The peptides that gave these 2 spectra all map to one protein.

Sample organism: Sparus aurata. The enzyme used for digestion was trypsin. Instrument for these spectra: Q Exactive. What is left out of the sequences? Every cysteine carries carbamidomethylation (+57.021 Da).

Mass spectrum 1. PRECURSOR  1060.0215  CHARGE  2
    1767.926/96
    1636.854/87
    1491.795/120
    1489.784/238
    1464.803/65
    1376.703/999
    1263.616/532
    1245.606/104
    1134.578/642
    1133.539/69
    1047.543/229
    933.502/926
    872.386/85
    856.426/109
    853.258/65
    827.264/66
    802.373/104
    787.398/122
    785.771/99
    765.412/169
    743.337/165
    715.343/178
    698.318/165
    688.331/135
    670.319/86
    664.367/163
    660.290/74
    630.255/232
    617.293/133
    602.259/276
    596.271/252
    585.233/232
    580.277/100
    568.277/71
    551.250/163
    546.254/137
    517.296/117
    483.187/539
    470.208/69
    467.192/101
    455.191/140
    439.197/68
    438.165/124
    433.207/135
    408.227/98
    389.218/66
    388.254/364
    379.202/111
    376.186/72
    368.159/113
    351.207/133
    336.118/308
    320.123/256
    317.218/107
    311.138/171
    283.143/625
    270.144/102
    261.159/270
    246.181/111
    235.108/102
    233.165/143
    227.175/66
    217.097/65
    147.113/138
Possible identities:
1) FYGDFILESNPATFEAAVK (almost certain)
Identified fragments:
y13	1376.703
y9	933.502
y11	1134.578
a2	283.143
b4	483.187
y12	1263.616
y4	388.254
internal YGD	336.118
a5	602.259
internal FI	261.159
internal GDF	320.123
y14	1489.784
b5	630.255
y10	1047.543
a6	715.343
b2	311.138
y7	765.412
b6	743.337
y6	664.367
internal FI-CO	233.165
a4	455.191
y1	147.113
internal PATFE	546.254
internal GDFI	433.207
internal PATFEA	617.293
y5	517.296
b3	368.159
y2	246.181
b7	856.426
y3	317.218
y12-H2O	1245.606
internal PAT	270.144
y15	1636.854
internal DFI	376.186
internal IL	227.175

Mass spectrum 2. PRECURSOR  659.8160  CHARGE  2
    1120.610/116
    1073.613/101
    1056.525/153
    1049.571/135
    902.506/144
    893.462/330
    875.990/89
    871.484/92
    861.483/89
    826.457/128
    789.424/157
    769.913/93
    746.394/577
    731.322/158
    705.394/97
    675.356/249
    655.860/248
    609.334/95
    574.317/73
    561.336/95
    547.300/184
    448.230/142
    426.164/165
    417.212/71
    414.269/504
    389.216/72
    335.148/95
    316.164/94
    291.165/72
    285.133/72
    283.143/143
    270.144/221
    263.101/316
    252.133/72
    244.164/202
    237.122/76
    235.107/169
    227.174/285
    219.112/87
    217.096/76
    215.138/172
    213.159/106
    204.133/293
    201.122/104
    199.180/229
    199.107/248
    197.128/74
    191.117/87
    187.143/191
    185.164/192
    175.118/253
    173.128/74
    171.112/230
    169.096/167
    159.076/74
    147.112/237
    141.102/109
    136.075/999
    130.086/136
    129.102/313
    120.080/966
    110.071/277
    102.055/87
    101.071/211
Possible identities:
1) FDYFAQVLCR (almost certain)
Identified fragments:
immonium Y	136.075
immonium F	120.080
y6	746.394
y7	893.462
b2	263.101
y1	175.118
y5	675.356
immonium Q	101.071
y4	547.300
a2	235.107
b3	426.164
y8	1056.525
y3	448.230
y2	335.148

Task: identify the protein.
B30.2/SPRY domain-containing protein (LOC115570627, A0A671Y2X0).

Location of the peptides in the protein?
FYGDFILESNPATFEAAVK (208-226), FDYFAQVLCR (554-563).

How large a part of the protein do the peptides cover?
29 out of 702 residues (4%).